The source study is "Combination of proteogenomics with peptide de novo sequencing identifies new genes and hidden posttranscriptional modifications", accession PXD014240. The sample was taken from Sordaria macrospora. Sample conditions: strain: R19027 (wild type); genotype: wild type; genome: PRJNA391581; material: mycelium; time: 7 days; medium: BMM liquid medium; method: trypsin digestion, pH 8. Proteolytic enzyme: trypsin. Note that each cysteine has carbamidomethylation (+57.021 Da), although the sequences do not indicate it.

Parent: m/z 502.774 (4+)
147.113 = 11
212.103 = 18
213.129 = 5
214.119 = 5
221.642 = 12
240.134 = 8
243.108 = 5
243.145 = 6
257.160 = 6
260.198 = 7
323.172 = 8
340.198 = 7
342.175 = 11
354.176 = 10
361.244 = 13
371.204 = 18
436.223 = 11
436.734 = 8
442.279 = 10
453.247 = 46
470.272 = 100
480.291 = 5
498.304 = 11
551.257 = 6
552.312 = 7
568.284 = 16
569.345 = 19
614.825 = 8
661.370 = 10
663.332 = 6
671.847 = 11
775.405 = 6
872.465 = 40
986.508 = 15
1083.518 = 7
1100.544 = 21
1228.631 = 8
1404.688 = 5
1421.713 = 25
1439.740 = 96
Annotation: y1 at 147.11; internal-PN at 212.10; internal-NV at 214.12; b2-NH3 at 240.13; internal-QN at 243.11; internal-NK at 243.15; b2 at 257.16; y2 at 260.20; internal-PNK at 340.20; internal-QNV at 342.18; b3-NH3 at 354.18; y3 at 361.24; b3 at 371.20; y7^2 at 436.73; a4 at 442.28; b4-NH3 at 453.25; b4 at 470.27; y4-H2O at 480.29; y4 at 498.30; b5-NH3 at 552.31; internal-PNKNN at 568.28; b5 at 569.35; y10^2 at 614.83; y5 at 661.37; y11-NH3^2 at 663.33; y11^2 at 671.85; y6 at 775.41; y7 at 872.47; y8 at 986.51; y9-NH3 at 1083.52; y9 at 1100.54; y10 at 1228.63; y12-H2O at 1421.71; y12 at 1439.74
Likeliest peptide: KQNVVPNKNNPNYHTLK (confidence 99%)
Modified residues: none | Elemental formula: C88H142N28O26 | Monoisotopic mass: 2007.0650 Da | Matched intensity: 93% | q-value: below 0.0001 | Protein match: eIF-2-alpha kinase activator GCN1 (SMACR_07644, A0A8S8ZWV6) | Location: 819-835 | Organism: Sordaria macrospora